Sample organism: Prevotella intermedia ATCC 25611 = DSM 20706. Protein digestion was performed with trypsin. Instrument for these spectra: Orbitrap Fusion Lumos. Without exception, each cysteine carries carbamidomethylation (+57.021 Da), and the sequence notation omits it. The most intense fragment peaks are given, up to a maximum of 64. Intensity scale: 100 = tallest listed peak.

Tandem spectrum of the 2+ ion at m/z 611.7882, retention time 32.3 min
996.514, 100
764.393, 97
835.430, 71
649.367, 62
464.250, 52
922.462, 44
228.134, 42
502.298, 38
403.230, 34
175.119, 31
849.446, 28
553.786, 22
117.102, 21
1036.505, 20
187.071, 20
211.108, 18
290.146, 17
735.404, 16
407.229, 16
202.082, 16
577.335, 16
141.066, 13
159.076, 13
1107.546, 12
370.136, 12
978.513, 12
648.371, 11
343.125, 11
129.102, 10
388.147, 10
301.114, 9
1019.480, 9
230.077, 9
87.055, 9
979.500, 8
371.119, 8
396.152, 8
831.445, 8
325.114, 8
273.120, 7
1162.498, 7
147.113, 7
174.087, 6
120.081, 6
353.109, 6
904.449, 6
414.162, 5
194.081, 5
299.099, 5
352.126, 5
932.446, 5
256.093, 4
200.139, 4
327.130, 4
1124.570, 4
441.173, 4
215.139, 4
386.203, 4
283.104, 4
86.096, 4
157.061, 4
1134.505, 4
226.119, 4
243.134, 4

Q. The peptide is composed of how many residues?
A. 11 amino acid residues.

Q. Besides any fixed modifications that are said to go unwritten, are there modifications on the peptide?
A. No modifications to list.

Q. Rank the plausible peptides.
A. ADNSADFVIDR
Certainty: 99%

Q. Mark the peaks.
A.
86.096 → Imm-L/I
87.055 → Imm-N
120.081 → Imm-F
159.076 → a2
174.087 → internal NS-CO
175.119 → y1
187.071 → b2
202.082 → internal NS
230.077 → internal DN
273.120 → a3
283.104 → b3-H2O
290.146 → y2
301.114 → b3
370.136 → b4-H2O
371.119 → b4-NH3
386.203 → y3-NH3
388.147 → b4
403.230 → y3
441.173 → b5-H2O
502.298 → y4
649.367 → y5
764.393 → y6
835.430 → y7
904.449 → y8-H2O
922.462 → y8
1019.480 → y9-NH3
1036.505 → y9
1134.505 → y10-NH3
Probably co-isolated: VQFNSAIGPYK, 2+, precursor 612.32. Ions: y1 147.113, b2 228.134, y3 407.229, y4 464.250, y5 577.335, y6 648.371, y7 735.404, y8 849.446, y9 996.514, y10 1124.570